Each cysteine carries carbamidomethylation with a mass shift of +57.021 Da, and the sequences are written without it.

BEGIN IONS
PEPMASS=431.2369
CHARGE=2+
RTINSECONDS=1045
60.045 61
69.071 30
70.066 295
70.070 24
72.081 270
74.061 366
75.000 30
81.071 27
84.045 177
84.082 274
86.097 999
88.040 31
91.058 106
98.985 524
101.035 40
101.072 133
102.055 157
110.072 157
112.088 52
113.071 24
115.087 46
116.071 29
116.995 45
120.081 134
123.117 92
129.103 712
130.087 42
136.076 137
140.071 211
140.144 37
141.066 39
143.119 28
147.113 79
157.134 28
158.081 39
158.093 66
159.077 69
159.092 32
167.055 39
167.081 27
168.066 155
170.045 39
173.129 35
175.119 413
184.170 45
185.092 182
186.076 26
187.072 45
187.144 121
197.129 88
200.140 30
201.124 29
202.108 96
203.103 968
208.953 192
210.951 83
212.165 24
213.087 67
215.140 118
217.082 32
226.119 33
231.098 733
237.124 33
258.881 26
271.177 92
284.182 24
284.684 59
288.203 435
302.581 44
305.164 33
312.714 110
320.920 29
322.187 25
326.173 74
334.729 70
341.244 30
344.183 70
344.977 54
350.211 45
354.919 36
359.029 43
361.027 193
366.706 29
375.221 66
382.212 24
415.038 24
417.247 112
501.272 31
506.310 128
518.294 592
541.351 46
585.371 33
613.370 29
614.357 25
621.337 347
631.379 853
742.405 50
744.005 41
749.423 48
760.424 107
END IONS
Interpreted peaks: 74.061 = a1, 84.045 = E-H2O immonium, 86.097 = L/I immonium, 102.055 = E immonium, 112.088 = R-NH3 immonium, 158.093 = y1-NH3, 175.119 = y1, 187.144 = int. IT-CO, 197.129 = int. IT-H2O, 203.103 = a2, 213.087 = b2-H2O, 215.140 = int. IT, 231.098 = b2, 271.177 = y2-NH3, 288.203 = y2, 326.173 = b3-H2O, 344.183 = b3, 417.247 = y3, 501.272 = y4-NH3, 518.294 = y4, 613.370 = y5-H2O, 614.357 = y5-NH3, 631.379 = y5, 742.405 = y6-H2O, 760.424 = y6
Peptide call: TEITELR 99%
PTMs: none
Monoisotopic mass: 860.4603 Da
Measured neutral mass: 860.459 Da
Order not fixed by the main ion series: none

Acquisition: The protease here was trypsin. Precursors were fragmented using HCD; instrument: Q Exactive HF.